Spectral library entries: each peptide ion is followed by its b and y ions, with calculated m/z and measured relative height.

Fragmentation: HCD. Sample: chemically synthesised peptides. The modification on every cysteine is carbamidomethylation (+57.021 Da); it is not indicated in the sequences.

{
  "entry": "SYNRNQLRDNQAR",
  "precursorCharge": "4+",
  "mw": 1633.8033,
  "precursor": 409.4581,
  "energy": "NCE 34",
  "msms": [[635.290, 8, "b5"], [631.305, 9, "b10 2+"], [603.284, 49, "y5"], [574.284, 5, "b9 2+"], [557.789, 73, "y9 2+"], [521.247, 9, "b4"], [516.598, 387, "y12 3+"], [500.768, 48, "y8 2+"], [488.258, 66, "y4"], [462.243, 1000, "y11 3+"], [436.738, 97, "y7 2+"], [424.229, 52, "y10 3+"], [382.178, 2, "b6 2+"], [380.196, 43, "y6 2+"], [374.215, 23, "y3"], [318.148, 2, "b5 2+"], [261.127, 4, "b4 2+"], [251.103, 23, "b2"], [246.156, 55, "y2"], [187.611, 1, "y3 2+"], [175.119, 147, "y1"]]
}

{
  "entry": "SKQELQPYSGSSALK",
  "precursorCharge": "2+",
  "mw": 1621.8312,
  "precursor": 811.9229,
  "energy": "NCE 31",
  "msms": [[1279.653, 140, "y12"], [1150.610, 110, "y11"], [1037.526, 175, "y10"], [909.468, 806, "y9"], [812.415, 1000, "y8"], [714.378, 143, "b6"], [649.352, 69, "y7"], [586.320, 110, "b5"], [562.320, 60, "y6"], [473.235, 56, "b4"], [418.266, 48, "y4"], [344.193, 110, "b3"], [216.134, 181, "b2"], [147.113, 83, "y1"]]
}

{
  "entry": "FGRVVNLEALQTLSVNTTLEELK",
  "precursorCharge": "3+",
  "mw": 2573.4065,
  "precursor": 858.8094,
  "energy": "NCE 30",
  "msms": [[1347.737, 378, "y12"], [1328.732, 187, "b12"], [1246.689, 388, "y11"], [1227.684, 241, "b11"], [1133.605, 870, "y10"], [1099.626, 544, "b10"], [1046.573, 383, "y9"], [986.542, 1000, "b9"], [947.504, 737, "y8"], [915.505, 521, "b8"], [833.461, 270, "y7"], [732.414, 173, "y6"], [673.378, 225, "b6"], [664.870, 302, "b12 2+"], [518.282, 192, "y4"], [493.775, 356, "b9 2+"], [460.267, 143, "b4"], [458.256, 214, "b8 2+"], [260.197, 320, "y2"], [147.113, 360, "y1"]]
}

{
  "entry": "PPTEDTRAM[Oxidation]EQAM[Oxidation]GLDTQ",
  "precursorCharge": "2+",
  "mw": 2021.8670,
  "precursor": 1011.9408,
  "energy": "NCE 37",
  "msms": [[1272.552, 89, "b11"], [888.382, 316, "b16 2+"], [868.416, 79, "b8"], [797.379, 188, "b7"], [774.327, 170, "b14 2+"], [745.816, 70, "b13 2+"], [742.329, 346, "y13 2+"], [672.298, 288, "b12 2+"], [636.780, 265, "b11 2+"], [540.230, 878, "b5"], [533.257, 63, "y5"], [476.235, 72, "y4"], [425.203, 285, "b4"], [363.151, 101, "y3"], [296.160, 192, "b3"], [248.124, 986, "y2"], [195.113, 109, "b2"], [147.076, 1000, "y1"]]
}

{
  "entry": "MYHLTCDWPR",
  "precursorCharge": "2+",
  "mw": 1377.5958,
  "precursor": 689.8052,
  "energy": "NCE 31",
  "msms": [[1247.563, 52, "y9"], [1084.499, 322, "y8"], [947.440, 918, "y7"], [921.359, 46, "b7"], [834.356, 1000, "y6"], [733.309, 177, "y5"], [624.285, 93, "y9 2+"], [573.278, 80, "y4"], [545.254, 102, "b4"], [542.753, 664, "y8 2+"], [458.251, 761, "y3"], [432.170, 912, "b3"], [272.172, 217, "y2"], [175.119, 220, "y1"]]
}

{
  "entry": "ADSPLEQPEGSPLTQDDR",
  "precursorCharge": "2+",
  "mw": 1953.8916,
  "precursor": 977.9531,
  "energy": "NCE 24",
  "msms": [[1665.760, 11, "b16"], [1584.750, 11, "y14"], [1471.666, 75, "y13"], [1422.675, 12, "b14"], [1342.623, 174, "y12"], [1321.627, 16, "b13"], [1214.565, 1000, "y11"], [1117.512, 40, "y10"], [1111.490, 71, "b11"], [988.469, 98, "y9"], [967.437, 29, "b9"], [931.448, 47, "y8"], [884.921, 145, "y16 2+"], [844.416, 187, "y7"], [841.405, 341, "y15 2+"], [838.394, 25, "b8"], [741.341, 300, "b7"], [671.815, 27, "y12 2+"], [634.279, 66, "y5"], [613.283, 152, "b6"], [607.786, 20, "y11 2+"], [533.231, 50, "y4"], [484.240, 61, "b5"], [405.173, 41, "y3"], [371.156, 14, "b4"], [290.146, 36, "y2"], [274.103, 12, "b3"], [175.119, 30, "y1"]]
}

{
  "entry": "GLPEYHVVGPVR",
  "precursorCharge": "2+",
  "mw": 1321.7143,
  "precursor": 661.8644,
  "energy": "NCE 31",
  "msms": [[1152.616, 157, "y10"], [1055.563, 67, "y9"], [926.521, 144, "y8"], [895.467, 13, "b8"], [796.399, 109, "b7"], [763.457, 238, "y7"], [697.330, 26, "b6"], [633.354, 16, "y11 2+"], [626.398, 209, "y6"], [576.812, 1000, "y10 2+"], [560.271, 14, "b5"], [527.330, 251, "y5"], [463.764, 125, "y8 2+"], [428.262, 137, "y4"], [397.208, 13, "b4"], [382.232, 70, "y7 2+"], [371.240, 22, "y3"], [268.166, 12, "b3"], [175.119, 90, "y1"], [171.113, 25, "b2"]]
}